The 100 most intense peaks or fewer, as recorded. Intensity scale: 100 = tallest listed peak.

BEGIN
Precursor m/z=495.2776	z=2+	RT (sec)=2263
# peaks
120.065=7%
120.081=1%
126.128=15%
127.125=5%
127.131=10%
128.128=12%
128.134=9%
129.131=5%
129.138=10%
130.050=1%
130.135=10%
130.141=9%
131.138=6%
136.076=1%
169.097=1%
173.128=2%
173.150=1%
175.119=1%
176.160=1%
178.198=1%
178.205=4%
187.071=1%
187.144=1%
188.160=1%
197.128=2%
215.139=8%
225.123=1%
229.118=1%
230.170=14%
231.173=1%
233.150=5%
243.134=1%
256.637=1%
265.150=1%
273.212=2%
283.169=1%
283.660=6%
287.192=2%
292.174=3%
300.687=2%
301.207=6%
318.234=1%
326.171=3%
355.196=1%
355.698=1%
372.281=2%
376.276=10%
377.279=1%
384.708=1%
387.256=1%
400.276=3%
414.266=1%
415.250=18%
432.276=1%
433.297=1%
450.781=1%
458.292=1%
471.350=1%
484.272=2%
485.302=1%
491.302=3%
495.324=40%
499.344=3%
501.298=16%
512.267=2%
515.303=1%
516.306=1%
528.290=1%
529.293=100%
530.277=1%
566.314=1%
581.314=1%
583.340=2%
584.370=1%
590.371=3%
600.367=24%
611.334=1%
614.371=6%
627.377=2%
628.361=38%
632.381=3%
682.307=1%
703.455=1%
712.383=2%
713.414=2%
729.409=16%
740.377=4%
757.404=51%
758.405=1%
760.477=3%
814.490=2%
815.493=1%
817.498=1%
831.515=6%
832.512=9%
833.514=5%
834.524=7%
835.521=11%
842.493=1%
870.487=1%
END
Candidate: [TMT6plex]-ANNVELT (near certain)
PTMs: a TMT 6/10/11-plex tag on the N-terminus; Calculated mass: 988.5392 Da; Explained intensity: 69%; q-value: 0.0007; Taxon: Mus musculus; Measured neutral mass: 988.541 Da
Matched peaks: 120.065 [y(1)]; 126.128 [reporter ion]; 127.125 [reporter ion]; 127.131 [reporter ion]; 128.128 [reporter ion]; 128.134 [reporter ion]; 129.131 [reporter ion]; 129.138 [reporter ion]; 130.135 [reporter ion]; 130.141 [reporter ion]; 131.138 [reporter ion]; 215.139 [y(2)-H2O]; 225.123 [internal EL-H2O]; 229.118 [internal VE]; 230.170 [intact tag]; 231.173 [intact tag isotope]; 233.150 [y(2)]; 243.134 [internal EL]; 273.212 [a(1)]; 301.207 [b(1)]; 387.256 [a(2)]; 415.250 [b(2)]; 501.298 [a(3)]; 512.267 [b(3)-NH3]; 529.293 [b(3)]; 600.367 [a(4)]; 611.334 [b(4)-NH3]; 628.361 [b(4)]; 729.409 [a(5)]; 740.377 [b(5)-NH3]; 757.404 [b(5)]; 758.405 [b(5) isotope]; 842.493 [a(6)]; 870.487 [b(6)]

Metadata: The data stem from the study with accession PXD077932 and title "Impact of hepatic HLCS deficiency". organism=Mus musculus. Sample conditions: run type: fraction series; material: liver; genotype: Hlcs floxed; time: 24 h fasted; tmt mix: eGFP-injected control and iCre-injected Hlcs liver knockout; fraction: 9. The peptides result from digestion with trypsin. Fragmentation: HCD; instrument: Orbitrap Fusion Lumos.